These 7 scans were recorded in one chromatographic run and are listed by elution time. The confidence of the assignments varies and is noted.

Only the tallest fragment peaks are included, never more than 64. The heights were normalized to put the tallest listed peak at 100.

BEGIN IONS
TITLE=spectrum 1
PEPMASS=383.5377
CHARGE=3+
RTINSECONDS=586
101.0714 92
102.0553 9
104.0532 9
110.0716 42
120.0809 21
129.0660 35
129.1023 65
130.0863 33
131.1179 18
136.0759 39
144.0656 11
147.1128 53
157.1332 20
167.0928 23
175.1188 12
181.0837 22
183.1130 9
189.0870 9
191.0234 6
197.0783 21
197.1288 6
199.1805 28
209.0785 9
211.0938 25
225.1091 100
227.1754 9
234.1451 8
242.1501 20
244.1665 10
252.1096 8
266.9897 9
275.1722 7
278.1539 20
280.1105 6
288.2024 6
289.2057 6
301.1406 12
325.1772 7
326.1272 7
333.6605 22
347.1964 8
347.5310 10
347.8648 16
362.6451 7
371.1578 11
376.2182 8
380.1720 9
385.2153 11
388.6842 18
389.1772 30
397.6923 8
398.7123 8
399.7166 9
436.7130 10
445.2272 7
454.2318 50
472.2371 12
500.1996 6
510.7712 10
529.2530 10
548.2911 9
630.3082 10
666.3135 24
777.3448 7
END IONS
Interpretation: GAILQHGH(cam)MK
P(correct): 0.55
Not ruled out: GAILQH(cam)GHMK [0.20]; something unlisted [0.25]
The fragments leave the site open.
Identified fragments (best match): a2 at 101.0714 | M immonium at 104.0532 | H immonium at 110.0716 | b2 at 129.0660 | y1-H2O at 129.1023 | y1-NH3 at 130.0863 | y1 at 147.1128 | IL-CO internal at 199.1805 | IL internal at 227.1754 | b3 at 242.1501 | GH(cam) internal at 252.1096 | y2 at 278.1539 | H(cam)M internal at 326.1272 | y5(2+) at 333.6605 | y6-NH3(2+) at 389.1772 | y6(2+) at 397.6923 | y7(2+) at 454.2318 | y3 at 472.2371 | y8(2+) at 510.7712 | y4 at 529.2530 | y5 at 666.3135 | y6-NH3 at 777.3448

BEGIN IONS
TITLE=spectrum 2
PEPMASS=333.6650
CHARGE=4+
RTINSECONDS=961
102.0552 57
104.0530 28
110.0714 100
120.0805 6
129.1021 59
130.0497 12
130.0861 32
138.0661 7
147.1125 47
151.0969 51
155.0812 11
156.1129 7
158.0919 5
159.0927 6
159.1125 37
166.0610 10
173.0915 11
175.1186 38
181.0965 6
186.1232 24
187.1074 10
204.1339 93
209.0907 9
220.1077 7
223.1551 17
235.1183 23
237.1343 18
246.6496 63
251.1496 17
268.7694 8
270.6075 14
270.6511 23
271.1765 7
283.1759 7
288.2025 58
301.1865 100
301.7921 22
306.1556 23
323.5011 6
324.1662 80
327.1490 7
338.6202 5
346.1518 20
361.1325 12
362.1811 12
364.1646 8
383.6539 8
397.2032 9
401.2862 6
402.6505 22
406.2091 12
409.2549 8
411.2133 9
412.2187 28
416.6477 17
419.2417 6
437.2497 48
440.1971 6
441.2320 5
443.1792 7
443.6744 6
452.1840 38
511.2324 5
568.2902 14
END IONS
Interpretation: no confident match

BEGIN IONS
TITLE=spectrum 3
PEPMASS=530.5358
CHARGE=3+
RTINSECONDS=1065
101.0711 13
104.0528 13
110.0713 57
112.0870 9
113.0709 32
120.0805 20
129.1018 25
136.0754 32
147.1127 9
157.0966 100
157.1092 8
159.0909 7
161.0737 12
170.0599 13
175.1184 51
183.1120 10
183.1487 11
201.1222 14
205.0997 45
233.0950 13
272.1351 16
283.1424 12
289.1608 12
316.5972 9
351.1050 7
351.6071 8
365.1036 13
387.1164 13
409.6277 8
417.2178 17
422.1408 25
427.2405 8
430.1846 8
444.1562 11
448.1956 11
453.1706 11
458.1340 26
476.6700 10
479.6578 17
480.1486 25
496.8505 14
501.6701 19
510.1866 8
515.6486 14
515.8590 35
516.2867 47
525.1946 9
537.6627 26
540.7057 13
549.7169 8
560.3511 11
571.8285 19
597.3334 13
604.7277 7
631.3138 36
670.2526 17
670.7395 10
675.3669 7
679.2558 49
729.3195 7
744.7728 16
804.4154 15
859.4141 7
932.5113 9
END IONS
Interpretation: TMMEQNADDVQNR plus a calcium ion in place of two protons (+37.947 Da), site not determined
P(correct): 0.90
Protein match: Apolipoprotein Eb (apoeb, A0A1S3N6Y0)
Identified fragments: Q immonium at 101.0711 | M immonium at 104.0528 | R-NH3 immonium at 112.0870 | y1-H2O at 157.1092 | y1 at 175.1184 | a2 at 205.0997 | b2 at 233.0950 | y2-NH3 at 272.1351 | y2 at 289.1608 | y3 at 417.2178 | y11(3+) at 453.1706 | y12(3+) at 496.8505 | y4 at 516.2867 | y10-H2O(2+) at 604.7277 | y5 at 631.3138 | y11-H2O(2+) at 670.2526 | y11-NH3(2+) at 670.7395 | y11(2+) at 679.2558 | y6-NH3 at 729.3195 | y12(2+) at 744.7728

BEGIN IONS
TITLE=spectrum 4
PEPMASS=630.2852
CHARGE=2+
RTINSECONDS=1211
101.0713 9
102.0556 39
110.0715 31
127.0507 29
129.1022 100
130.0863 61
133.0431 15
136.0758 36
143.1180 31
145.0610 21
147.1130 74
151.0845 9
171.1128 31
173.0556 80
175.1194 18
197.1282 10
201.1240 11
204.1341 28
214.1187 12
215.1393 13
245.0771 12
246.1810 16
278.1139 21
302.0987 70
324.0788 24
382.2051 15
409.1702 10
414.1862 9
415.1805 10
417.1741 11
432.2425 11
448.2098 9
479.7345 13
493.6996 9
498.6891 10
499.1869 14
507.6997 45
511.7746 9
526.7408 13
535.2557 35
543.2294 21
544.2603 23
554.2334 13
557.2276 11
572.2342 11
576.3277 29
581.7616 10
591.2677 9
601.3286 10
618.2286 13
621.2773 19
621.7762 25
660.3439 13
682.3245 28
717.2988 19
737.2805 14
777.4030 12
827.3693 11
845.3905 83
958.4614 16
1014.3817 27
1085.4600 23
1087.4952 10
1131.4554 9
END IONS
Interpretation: unassigned

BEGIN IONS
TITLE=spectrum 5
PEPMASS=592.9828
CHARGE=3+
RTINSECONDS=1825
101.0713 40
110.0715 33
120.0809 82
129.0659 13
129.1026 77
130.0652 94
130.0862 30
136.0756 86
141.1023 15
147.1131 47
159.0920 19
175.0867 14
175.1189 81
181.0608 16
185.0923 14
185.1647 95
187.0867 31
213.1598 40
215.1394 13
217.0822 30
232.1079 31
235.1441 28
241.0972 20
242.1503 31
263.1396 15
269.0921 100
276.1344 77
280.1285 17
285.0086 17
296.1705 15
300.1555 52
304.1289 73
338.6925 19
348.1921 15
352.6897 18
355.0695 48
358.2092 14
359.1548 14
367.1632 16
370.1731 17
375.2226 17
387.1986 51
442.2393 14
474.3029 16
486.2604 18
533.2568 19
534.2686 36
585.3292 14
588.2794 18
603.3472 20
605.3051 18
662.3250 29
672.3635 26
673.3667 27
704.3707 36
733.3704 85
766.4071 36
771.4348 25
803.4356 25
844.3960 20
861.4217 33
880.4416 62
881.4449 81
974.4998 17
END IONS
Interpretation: QK(cam)QYVVLQAQFPDR
P(correct): 0.55
Not ruled out: (cam)-QKQYVVLQAQFPDR [0.15]; something unlisted [0.30]
The fragments leave the site open.
Identified fragments (best match): a1 at 101.0713 | F immonium at 120.0809 | Y immonium at 136.0756 | y1 at 175.1189 | b2-H2O at 296.1705 | b5(2+) at 352.6897 | y3-NH3 at 370.1731 | y3 at 387.1986 | b3 at 442.2393 | y4 at 534.2686 | b4-NH3 at 588.2794 | b4 at 605.3051 | y5 at 662.3250 | b5 at 704.3707 | y6 at 733.3704 | b6 at 803.4356 | y7-NH3 at 844.3960 | y7 at 861.4217 | y8 at 974.4998

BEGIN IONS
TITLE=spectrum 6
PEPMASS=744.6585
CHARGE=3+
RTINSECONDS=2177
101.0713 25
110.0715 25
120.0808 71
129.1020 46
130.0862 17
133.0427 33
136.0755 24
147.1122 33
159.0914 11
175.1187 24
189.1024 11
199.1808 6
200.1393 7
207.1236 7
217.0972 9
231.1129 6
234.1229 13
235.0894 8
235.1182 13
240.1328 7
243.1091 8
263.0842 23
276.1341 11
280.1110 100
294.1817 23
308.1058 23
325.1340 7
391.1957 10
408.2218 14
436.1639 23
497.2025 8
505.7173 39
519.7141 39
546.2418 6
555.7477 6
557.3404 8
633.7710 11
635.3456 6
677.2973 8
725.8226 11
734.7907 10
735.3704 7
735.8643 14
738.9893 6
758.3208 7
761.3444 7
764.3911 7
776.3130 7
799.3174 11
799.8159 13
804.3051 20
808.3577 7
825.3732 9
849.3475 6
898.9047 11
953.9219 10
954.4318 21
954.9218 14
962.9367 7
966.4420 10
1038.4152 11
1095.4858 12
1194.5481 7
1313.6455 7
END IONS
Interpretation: none found

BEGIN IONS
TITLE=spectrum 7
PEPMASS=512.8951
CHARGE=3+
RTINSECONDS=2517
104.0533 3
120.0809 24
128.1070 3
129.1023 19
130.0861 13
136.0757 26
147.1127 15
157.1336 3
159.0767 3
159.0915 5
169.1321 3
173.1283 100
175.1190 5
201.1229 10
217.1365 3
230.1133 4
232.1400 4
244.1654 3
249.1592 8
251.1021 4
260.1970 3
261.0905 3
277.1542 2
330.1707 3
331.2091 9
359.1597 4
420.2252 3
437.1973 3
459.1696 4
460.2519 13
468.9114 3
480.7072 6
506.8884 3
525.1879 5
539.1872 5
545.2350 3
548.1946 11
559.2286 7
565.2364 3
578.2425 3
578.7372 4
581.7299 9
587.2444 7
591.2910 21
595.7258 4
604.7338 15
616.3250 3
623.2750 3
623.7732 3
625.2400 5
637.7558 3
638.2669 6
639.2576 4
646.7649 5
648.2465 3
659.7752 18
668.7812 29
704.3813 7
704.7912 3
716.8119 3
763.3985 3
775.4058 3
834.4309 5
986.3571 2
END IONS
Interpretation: SLYITEGWEC(cam)IK with a calcium ion in place of two protons (+37.947 Da); the site is not settled
P(correct): 0.40
Not ruled out: something unlisted [0.60]
Identified fragments: y1-H2O at 129.1023 | y1-NH3 at 130.0861 | Y immonium at 136.0757 | y1 at 147.1127 | W immonium at 159.0915 | a2 at 173.1283 | b2 at 201.1229 | LY-CO internal at 249.1592 | y2 at 260.1970 | LY internal at 277.1542 | y3 at 420.2252 | precursor-H2O(3+) at 506.8884 | y9-H2O(2+) at 578.2425 | y9-NH3(2+) at 578.7372 | y9(2+) at 587.2444 | y10-H2O(2+) at 659.7752 | y10(2+) at 668.7812 | y11-NH3(2+) at 716.8119

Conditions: The specimen is from Salmo salar. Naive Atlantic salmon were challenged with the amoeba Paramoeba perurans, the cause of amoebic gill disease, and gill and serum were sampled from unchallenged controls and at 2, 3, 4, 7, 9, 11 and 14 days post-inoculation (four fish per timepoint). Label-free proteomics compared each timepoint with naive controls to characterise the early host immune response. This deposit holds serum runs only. The sample: material: blood serum. Protease used: trypsin. Spectra were recorded on Q Exactive using HCD fragmentation.